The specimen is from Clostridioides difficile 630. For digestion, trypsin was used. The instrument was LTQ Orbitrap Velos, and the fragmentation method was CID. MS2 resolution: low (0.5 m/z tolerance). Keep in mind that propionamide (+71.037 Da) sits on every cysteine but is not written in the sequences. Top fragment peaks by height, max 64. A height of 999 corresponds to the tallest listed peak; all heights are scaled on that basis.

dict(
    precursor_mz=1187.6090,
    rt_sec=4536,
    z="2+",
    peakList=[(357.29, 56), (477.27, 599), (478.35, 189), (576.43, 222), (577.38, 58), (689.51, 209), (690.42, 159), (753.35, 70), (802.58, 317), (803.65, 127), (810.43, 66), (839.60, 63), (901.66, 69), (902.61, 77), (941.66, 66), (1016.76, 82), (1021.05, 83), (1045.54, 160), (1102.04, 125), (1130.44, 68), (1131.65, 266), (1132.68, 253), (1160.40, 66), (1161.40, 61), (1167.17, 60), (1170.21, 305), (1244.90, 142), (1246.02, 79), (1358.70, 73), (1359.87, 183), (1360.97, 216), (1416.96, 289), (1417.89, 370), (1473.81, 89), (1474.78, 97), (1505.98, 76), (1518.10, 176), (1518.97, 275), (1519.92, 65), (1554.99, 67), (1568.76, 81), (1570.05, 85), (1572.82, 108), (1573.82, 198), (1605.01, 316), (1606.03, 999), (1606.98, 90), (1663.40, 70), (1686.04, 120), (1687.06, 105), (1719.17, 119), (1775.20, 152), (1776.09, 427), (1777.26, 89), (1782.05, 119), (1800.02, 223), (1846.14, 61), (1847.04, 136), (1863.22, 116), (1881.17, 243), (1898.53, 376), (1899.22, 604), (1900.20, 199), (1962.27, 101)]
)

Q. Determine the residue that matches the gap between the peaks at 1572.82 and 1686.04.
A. With a residue mass of 113.08, leucine or isoleucine (L/I) matches the gap of 113.22.

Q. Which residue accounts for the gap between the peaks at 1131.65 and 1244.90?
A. A gap of 113.25 fits leucine or isoleucine (L/I), residue mass 113.08.

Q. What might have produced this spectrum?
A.
- TALQDAGLSTGDIDDVLLVGGSTR	secure, 99%

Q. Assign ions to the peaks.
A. 477.27 = y5; 478.35 = y5 13C; 576.43 = y6; 577.38 = y6 13C; 689.51 = y7; 753.35 = b8-17; 802.58 = y8; 803.65 = y8 13C; 839.60 = b9-18; 901.66 = y9; 941.66 = b10-17; 1016.76 = y10; 1102.04 = y22(2+); 1130.44 = b12; 1131.65 = y11; 1244.90 = y12; 1246.02 = y12 13C; 1358.70 = b14; 1359.87 = y13; 1416.96 = y14; 1473.81 = b15; 1474.78 = b15 13C; 1518.10 = y15; 1554.99 = b16-18; 1572.82 = b16; 1605.01 = y16; 1686.04 = b17; 1687.06 = b17 13C; 1775.20 = y18; 1782.05 = b18-17; 1846.14 = y19; 1881.17 = b19-17

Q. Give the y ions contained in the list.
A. y5, y6, y7, y8, y9, y10, y11, y12, y13, y14, y15, y16, y18, y19 and y22.

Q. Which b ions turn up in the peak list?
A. b12, b14, b15, b16 and b17.

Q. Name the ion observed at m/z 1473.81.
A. At m/z 1473.81 the ion is b15, which denotes the first 15 residues (TALQDAGLSTGDIDD), charge 1+.

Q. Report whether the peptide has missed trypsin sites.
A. None present.